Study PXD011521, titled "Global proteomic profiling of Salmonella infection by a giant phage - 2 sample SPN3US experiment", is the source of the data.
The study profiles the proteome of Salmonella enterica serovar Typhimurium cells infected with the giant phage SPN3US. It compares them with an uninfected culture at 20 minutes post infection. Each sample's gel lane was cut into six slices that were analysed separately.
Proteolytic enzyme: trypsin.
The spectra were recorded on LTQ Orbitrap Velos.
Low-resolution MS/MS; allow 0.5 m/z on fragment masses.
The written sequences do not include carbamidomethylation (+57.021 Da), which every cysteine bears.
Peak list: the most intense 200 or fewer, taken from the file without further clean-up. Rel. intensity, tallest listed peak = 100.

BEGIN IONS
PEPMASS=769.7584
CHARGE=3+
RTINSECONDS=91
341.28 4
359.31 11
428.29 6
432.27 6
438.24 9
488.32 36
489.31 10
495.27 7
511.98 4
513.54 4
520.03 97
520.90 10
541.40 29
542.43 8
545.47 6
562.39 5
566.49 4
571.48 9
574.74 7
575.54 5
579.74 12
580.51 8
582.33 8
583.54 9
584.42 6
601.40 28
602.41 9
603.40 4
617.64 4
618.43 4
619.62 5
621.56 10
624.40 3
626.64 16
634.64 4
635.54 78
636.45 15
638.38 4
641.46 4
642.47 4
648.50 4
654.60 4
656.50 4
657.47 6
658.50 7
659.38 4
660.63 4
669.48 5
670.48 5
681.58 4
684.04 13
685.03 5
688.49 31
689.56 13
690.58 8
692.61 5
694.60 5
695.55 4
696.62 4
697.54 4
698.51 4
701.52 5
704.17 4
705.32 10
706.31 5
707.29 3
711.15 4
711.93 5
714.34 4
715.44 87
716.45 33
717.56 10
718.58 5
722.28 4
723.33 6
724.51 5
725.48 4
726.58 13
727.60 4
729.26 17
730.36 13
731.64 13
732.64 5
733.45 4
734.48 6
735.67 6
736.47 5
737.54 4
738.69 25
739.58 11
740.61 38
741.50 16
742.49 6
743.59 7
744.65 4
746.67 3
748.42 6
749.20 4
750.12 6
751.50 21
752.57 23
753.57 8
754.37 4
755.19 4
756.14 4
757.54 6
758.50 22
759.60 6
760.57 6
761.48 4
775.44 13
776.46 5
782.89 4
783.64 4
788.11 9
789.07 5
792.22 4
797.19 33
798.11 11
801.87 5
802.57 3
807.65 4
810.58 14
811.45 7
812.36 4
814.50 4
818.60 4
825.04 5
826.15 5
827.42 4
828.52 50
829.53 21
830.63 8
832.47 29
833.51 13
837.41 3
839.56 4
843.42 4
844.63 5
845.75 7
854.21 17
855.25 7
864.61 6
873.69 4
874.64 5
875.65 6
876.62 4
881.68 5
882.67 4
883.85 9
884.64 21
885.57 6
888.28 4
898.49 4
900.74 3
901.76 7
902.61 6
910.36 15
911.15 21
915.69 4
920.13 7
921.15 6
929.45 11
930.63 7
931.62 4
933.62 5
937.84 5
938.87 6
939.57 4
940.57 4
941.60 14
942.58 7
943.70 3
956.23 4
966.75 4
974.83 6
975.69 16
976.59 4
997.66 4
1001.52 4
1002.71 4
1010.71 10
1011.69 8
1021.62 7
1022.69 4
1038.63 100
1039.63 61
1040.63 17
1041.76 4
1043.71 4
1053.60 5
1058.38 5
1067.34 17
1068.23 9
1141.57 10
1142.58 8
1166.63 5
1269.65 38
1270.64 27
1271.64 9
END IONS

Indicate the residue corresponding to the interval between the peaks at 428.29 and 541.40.
Observed difference: 113.11. Matching residue: leucine or isoleucine (L/I). Residue mass: 113.08.

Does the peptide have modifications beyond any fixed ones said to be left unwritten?
The answer is no.

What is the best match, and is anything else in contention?
  KGELLFSGPPDQPLLNIEAIR (very strong)

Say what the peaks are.
y3 (359.31); y4 (488.32); y5 (601.40); y6 (715.44); y7 (828.52); y8 (941.60); y9 (1038.63); y9^2+ (520.03); y13^2+ (738.69); b4 (428.29); b5 (541.40); b6 (688.49); b7 (775.44); b8 (832.47); b9 (929.45); b11 (1141.57); b11^2+ (571.48); b12 (1269.65); b12^2+ (635.54); b13^2+ (684.04); b14^2+ (740.61); b15^2+ (797.19); b16^2+ (854.21); b19^2+ (1010.71); b20^2+ (1067.34); b15-18^2+ (788.11); y15^2+ or y7-18 (810.58); y4 iso1 (489.31); b5 iso1 (542.43); y5 iso1 (602.41); b6 iso1 (689.56); y6 iso1 (716.45); b7 iso1 (776.46); y7 iso1 (829.53); b8 iso1 (833.51); b9 iso1 (930.63); y8 iso1 (942.58); y9 iso1 (1039.63); b11 iso1 (1142.58); b12 iso1 (1270.64)

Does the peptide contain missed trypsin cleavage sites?
No cut occurred after K1, so the count is 1.

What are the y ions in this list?
y3, y4, y5, y6, y7, y8, y9 and y13.

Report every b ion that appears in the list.
b4, b5, b6, b7, b8, b9, b11, b12, b13, b14, b15, b16, b19 and b20.